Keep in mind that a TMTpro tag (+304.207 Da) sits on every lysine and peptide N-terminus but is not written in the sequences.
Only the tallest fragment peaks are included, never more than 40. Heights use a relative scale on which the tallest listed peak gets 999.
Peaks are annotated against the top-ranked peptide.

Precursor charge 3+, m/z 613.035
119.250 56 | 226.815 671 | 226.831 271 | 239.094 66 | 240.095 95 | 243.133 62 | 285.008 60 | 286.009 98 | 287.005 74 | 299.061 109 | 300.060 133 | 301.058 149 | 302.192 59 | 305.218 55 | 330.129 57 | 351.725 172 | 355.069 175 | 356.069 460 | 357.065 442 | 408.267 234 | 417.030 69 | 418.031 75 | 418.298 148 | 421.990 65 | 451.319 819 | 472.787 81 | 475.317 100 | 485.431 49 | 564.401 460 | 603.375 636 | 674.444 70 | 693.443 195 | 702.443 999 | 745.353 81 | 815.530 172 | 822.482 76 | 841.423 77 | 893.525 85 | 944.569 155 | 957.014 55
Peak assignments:
b4	702.443
y1	451.319
b3	603.375
y2	564.401
y3	693.443
b5	815.530
b6	944.569
b1	418.298
b2	475.317
y5	893.525
y4	822.482
a4	674.444
internal IE	243.133
internal EAE	330.129
Proposed sequence: IGQVIEAEEIK (prob. 0.99)
Mods: only the fixed ones; Molecular formula: C70[13C]14H143N15[15N]4O25; Monoisotopic mass: 1836.0854 Da; Share of listed intensity explained: 51%; Bond coverage: 10 of 10; From protein: Methionine--tRNA ligase (metG, Q6MMA3); Location: 593-603; Species: Bdellovibrio bacteriovorus

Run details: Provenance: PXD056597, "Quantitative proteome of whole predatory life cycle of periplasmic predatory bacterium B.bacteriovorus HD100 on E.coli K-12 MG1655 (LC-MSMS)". Organism: Bdellovibrio bacteriovorus HD100. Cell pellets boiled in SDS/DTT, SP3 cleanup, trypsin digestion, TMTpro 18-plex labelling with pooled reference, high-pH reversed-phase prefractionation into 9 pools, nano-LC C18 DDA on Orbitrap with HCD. Recorded for this sample: strain: HD100 and K-12 MG1655; material: cell pellet; genotype: wild type; medium: Ca/HEPES buffer. Proteins were subjected to digestion with trypsin. Mass spectrometer used: Orbitrap Fusion Lumos.